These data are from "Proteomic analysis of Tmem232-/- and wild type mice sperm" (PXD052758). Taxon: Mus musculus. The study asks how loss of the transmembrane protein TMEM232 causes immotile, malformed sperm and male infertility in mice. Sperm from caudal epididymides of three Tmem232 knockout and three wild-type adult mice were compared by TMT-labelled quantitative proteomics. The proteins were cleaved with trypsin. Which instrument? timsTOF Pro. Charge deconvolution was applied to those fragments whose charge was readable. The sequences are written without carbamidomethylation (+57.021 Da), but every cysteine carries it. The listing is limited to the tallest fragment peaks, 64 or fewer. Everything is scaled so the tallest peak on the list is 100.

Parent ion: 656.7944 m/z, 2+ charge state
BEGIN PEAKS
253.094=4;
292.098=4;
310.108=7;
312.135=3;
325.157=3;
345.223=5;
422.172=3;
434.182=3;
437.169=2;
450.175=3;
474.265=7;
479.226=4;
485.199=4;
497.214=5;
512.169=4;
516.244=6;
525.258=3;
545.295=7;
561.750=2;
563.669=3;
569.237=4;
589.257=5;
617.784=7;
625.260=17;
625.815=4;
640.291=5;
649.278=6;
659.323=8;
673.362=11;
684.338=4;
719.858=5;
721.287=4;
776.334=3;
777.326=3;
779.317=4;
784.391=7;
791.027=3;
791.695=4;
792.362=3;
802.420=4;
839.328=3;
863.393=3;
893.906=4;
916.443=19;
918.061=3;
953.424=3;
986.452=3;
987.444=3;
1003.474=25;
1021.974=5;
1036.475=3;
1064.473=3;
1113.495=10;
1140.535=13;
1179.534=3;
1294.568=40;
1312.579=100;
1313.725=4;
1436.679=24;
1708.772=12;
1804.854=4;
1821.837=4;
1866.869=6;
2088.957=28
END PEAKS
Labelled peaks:
1312.579: p
1003.474: y9
916.443: y8
1140.535: y10
673.362: y6
474.265: y4
784.391: y7-NH3
345.223: y3
512.169: b5
839.328: b8
986.452: y9-NH3
Plausible peptides:
  GDHSDQQAELGR - near certain
Molecular formula: C51H81N19O22; Mass error: -4.7 ppm; Explained intensity: 38%; Protein match: Peroxisomal acyl-coenzyme A oxidase 3 (Acox3, Q9EPL9); Precursor neutral mass: 1311.574 Da; Stretches of unproven order: G1-D2, Q7-A8, L10-R12